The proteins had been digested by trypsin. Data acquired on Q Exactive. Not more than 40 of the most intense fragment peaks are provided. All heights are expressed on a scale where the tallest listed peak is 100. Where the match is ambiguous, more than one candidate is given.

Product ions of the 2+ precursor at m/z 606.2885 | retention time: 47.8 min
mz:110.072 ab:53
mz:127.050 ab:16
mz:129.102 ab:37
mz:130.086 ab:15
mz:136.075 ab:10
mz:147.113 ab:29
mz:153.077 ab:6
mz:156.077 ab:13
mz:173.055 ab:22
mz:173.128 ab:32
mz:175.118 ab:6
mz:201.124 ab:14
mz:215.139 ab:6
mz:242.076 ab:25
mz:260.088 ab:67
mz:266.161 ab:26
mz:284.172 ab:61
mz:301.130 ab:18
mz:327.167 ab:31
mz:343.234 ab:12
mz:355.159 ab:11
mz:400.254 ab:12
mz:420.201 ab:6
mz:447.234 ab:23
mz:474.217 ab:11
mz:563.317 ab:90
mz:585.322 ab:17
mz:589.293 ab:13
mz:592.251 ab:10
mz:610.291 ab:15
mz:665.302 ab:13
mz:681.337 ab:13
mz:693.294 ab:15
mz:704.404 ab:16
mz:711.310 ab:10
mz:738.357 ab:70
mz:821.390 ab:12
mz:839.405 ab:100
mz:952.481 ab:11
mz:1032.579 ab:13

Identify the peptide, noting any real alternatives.
GDSLAASYYHK
Posterior probability: 98%

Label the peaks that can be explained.
110.072 Imm-H; 129.102 y1-H2O; 130.086 y1-NH3; 136.075 Imm-Y; 147.113 y1; 173.055 b2; 173.128 int SL-CO; 201.124 int SL; 242.076 b3-H2O; 260.088 b3; 266.161 y2-H2O; 284.172 y2; 301.130 int YH; 355.159 b4-H2O; 420.201 y7^2; 447.234 y3; 610.291 y4; 821.390 y7-H2O; 839.405 y7; 952.481 y8

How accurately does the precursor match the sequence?
The calculated value is m/z 606.2882, and the resulting error is +0.5 ppm.